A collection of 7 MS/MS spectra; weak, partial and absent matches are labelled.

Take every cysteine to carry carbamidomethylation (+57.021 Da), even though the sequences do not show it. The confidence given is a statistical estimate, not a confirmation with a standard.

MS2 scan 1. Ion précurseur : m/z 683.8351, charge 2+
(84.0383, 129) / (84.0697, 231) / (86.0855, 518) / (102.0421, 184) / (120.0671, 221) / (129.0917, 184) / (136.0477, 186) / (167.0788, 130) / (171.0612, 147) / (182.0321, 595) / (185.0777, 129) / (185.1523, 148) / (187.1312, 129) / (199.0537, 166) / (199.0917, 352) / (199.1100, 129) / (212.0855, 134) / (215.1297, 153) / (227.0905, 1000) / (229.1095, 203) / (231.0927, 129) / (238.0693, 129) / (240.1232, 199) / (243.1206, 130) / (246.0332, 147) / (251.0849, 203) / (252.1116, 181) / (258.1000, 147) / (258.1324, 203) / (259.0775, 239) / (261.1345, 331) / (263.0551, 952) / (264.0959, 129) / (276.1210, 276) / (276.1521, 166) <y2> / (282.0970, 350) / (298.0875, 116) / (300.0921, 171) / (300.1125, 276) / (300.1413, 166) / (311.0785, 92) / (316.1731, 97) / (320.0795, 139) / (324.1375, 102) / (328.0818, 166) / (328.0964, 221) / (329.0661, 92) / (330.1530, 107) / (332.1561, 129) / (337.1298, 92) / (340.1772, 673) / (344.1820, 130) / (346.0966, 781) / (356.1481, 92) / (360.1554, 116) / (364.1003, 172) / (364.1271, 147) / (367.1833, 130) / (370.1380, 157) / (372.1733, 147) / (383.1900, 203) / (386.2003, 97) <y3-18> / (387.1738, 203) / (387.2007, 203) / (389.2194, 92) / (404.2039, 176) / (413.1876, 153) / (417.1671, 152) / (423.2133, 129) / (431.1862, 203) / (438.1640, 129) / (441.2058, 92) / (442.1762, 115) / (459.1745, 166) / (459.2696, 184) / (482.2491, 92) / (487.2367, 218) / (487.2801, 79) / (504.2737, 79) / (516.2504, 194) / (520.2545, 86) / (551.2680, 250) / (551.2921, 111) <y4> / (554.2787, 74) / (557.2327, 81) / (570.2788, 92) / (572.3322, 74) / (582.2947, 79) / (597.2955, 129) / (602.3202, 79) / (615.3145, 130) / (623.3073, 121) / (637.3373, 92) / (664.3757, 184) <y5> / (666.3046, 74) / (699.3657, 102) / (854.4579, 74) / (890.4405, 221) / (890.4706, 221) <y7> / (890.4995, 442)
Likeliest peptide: DM(+15.99)TIPELFQEK
Conf.: 90%
Modifications: oxidation on M2 | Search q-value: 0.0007

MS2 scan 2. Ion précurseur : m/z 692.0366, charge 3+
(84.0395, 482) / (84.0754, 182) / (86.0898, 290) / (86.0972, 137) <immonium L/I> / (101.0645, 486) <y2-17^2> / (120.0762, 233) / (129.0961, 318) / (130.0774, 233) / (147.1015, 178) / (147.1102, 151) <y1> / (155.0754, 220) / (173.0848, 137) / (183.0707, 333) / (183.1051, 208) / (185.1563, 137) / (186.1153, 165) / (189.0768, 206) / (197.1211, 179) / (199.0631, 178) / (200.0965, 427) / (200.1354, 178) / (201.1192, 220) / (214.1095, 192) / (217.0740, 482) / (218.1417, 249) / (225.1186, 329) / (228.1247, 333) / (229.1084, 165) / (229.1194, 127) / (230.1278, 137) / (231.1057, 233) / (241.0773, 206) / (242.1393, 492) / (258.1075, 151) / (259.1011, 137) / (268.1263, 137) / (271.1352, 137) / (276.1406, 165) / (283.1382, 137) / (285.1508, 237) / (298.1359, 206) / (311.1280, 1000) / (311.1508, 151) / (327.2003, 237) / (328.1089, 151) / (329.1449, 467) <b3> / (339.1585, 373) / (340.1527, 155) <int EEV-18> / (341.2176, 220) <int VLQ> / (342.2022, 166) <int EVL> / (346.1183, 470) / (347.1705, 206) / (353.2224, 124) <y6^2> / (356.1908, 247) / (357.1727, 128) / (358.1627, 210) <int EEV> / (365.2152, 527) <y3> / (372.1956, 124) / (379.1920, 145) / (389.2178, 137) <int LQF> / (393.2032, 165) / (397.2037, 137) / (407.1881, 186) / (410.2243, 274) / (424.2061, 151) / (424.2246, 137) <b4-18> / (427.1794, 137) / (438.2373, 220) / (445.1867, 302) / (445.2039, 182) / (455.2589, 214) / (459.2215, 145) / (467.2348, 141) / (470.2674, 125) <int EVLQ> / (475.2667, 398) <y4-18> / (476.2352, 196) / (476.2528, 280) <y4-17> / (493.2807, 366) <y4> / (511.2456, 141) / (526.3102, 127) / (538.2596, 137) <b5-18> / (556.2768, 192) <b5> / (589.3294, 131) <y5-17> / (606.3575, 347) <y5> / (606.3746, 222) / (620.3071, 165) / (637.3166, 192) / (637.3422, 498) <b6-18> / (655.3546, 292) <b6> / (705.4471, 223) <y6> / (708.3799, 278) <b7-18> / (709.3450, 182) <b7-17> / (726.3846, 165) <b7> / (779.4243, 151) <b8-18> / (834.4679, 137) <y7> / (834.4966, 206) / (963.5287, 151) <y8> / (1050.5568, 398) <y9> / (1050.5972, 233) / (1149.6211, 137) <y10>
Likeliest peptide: EAQLNVAAQVSEEVLQFAK
Conf.: 99%
Modifications: none | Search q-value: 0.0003

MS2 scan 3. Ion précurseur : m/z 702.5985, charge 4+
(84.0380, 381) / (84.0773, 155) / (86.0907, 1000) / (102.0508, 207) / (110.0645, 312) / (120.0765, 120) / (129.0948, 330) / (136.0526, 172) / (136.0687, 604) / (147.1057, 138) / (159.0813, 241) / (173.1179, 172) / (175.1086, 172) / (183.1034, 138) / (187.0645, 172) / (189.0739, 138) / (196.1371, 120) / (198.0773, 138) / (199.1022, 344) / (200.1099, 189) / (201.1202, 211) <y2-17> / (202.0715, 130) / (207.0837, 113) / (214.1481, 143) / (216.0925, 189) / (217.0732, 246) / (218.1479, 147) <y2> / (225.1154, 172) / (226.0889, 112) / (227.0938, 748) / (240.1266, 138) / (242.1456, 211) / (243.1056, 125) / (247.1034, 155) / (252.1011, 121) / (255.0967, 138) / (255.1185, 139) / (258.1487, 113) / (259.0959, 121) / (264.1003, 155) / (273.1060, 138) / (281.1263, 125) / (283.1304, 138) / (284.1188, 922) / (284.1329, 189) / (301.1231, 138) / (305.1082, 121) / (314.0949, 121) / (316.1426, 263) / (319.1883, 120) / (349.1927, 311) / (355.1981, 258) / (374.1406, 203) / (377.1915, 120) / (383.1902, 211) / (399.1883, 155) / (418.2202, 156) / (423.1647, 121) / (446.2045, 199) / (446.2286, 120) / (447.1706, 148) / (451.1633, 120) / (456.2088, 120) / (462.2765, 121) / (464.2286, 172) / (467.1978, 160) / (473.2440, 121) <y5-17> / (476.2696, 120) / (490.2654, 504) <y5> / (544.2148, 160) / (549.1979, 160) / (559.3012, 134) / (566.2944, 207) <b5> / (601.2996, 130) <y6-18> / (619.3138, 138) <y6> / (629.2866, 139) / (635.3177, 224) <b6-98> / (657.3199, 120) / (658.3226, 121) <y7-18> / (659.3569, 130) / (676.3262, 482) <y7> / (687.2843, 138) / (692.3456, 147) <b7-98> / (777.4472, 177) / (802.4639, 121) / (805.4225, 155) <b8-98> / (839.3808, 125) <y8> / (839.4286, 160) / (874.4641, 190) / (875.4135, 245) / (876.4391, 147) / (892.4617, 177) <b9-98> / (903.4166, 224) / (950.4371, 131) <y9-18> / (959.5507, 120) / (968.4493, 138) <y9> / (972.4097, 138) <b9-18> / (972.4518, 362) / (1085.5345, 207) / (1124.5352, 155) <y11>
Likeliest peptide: SEVLHS(+79.97)GISIIQIPEGVEYGEGNTAK
Conf.: 45%
Next best: S(+79.97)EVLHSGISIIQIPEGVEYGEGNTAK (prob. 40%); SEVLHSGIS(+79.97)IIQIPEGVEYGEGNTAK (prob. 10%)
Same sequence; the site is what is uncertain.

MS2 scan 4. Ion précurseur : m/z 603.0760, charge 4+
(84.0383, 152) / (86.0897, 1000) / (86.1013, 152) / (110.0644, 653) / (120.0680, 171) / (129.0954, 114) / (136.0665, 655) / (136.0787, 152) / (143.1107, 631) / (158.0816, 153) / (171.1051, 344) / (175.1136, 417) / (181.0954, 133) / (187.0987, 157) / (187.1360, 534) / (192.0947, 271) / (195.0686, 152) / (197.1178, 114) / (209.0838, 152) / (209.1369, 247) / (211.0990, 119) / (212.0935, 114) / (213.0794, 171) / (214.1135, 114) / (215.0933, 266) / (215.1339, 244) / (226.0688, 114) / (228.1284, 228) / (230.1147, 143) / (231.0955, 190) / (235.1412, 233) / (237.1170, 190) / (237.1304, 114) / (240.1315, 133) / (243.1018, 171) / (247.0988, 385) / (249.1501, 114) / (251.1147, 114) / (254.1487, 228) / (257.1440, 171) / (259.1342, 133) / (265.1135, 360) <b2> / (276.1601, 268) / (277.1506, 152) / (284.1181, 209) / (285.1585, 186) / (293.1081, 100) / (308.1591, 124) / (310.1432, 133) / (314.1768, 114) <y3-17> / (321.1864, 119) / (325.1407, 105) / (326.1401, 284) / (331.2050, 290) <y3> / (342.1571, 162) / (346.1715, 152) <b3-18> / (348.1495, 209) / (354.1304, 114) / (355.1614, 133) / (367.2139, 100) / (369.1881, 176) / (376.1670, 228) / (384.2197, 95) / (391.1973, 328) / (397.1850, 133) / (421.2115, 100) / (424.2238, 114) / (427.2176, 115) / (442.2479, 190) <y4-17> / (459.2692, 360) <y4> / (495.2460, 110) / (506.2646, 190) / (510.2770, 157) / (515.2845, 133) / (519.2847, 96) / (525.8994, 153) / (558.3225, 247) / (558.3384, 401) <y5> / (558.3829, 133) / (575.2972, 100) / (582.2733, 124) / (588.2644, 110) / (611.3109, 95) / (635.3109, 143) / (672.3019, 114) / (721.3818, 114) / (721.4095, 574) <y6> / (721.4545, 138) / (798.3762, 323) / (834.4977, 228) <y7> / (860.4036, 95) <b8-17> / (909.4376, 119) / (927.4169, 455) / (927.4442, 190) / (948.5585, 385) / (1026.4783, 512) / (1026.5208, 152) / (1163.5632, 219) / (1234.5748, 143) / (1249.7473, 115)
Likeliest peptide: YTVNQTIGLAVDSVNIYVQGVR
Conf.: 90%
Modifications: none | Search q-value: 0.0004

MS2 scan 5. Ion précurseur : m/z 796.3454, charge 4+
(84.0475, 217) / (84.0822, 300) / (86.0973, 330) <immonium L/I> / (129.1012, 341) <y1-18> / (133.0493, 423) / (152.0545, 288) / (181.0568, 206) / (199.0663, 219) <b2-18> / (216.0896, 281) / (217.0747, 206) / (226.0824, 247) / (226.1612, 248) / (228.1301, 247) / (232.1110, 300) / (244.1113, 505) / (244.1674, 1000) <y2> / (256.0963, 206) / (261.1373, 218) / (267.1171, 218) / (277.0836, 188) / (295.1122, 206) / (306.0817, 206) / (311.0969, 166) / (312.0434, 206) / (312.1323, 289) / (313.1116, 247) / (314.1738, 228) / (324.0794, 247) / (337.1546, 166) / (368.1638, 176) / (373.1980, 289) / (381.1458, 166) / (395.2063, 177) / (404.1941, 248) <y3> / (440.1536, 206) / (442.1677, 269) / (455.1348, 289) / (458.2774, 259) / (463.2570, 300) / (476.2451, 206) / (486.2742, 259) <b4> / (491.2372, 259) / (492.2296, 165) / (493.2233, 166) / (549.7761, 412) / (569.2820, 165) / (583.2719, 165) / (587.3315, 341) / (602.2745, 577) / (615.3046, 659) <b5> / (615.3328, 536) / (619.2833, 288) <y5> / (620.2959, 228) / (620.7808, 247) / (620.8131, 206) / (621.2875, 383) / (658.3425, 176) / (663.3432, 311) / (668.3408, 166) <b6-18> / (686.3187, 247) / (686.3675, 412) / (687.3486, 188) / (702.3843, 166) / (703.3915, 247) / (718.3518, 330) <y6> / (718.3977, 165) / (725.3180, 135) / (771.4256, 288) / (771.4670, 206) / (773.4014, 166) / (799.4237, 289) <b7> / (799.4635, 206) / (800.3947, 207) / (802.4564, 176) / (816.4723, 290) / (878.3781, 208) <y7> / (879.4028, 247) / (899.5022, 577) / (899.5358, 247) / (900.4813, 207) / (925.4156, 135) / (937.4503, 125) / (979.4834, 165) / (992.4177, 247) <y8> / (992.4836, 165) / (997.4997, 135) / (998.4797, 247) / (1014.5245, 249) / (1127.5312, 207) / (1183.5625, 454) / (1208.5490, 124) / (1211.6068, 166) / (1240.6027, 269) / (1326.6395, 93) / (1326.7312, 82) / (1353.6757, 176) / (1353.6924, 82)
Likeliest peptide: SERLEALMDEGGLQDCGNSQNCVQSCPK
Conf.: 90%
Modifications: only the fixed ones | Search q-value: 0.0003

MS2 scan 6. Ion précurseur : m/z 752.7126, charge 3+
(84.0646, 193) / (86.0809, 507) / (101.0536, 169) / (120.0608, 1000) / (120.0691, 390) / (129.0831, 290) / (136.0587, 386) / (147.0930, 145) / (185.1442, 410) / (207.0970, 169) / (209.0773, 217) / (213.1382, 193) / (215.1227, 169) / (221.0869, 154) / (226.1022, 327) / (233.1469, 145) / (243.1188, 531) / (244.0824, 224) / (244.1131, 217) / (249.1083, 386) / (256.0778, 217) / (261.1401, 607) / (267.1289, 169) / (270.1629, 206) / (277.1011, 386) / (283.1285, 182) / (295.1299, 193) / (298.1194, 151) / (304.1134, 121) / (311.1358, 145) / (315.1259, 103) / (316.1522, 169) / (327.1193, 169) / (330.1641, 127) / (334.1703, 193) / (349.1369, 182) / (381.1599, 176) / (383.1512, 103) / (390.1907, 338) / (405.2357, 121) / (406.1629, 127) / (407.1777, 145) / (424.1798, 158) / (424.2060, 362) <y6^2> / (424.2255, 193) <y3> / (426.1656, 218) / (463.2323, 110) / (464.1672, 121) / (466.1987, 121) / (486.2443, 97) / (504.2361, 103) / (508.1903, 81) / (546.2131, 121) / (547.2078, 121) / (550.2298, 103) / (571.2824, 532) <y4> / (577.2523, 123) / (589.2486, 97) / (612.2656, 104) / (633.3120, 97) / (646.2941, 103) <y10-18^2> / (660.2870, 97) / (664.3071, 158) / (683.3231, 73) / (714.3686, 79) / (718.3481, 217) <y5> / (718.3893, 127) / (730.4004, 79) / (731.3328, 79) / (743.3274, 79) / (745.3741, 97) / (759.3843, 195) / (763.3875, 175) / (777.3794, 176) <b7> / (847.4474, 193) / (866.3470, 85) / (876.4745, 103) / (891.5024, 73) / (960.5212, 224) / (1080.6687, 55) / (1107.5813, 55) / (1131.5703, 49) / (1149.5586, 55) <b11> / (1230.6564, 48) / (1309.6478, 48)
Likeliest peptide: VIGYQDTVADSFIEFFYNK
Conf.: 90%
Modifications: none | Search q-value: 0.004

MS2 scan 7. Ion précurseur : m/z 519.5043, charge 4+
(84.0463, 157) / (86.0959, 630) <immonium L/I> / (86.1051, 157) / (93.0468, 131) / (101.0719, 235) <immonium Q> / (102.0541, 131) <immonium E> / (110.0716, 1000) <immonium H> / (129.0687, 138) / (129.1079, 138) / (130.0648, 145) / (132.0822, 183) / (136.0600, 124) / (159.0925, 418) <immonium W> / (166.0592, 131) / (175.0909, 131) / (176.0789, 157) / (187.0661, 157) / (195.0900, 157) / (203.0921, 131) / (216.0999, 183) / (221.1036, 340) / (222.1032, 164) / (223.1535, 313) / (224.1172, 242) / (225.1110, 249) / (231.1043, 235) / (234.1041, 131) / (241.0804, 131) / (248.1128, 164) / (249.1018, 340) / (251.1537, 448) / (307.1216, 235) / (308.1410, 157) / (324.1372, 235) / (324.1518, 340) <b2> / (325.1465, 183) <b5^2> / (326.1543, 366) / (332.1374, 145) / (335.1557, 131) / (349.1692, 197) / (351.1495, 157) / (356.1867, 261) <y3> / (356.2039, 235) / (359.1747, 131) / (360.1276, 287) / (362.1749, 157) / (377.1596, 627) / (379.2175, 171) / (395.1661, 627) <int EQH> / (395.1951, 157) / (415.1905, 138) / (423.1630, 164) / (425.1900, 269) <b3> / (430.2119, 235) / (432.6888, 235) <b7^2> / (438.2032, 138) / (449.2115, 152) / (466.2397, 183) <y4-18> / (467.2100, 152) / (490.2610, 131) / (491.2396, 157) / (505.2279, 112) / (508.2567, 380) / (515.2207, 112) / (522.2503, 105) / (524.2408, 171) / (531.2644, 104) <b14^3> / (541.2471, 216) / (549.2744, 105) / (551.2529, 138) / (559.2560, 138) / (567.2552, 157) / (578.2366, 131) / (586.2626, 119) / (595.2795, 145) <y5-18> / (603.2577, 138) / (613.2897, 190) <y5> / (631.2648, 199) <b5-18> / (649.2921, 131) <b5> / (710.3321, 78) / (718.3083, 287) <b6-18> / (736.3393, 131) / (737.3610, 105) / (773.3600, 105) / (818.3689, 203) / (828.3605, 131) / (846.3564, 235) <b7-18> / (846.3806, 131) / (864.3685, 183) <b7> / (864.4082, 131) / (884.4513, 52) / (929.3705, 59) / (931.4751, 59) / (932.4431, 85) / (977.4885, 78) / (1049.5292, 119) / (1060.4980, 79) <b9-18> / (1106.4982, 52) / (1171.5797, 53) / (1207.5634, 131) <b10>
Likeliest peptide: WHTSHSQITEAAIEQHLS
Conf.: 90%
Modifications: none | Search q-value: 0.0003

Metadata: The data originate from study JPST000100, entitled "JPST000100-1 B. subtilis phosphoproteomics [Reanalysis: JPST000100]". The biological material was derived from Bacillus subtilis. Enzyme used for proteolysis: trypsin. For these measurements the instrument was TripleTOF 5600.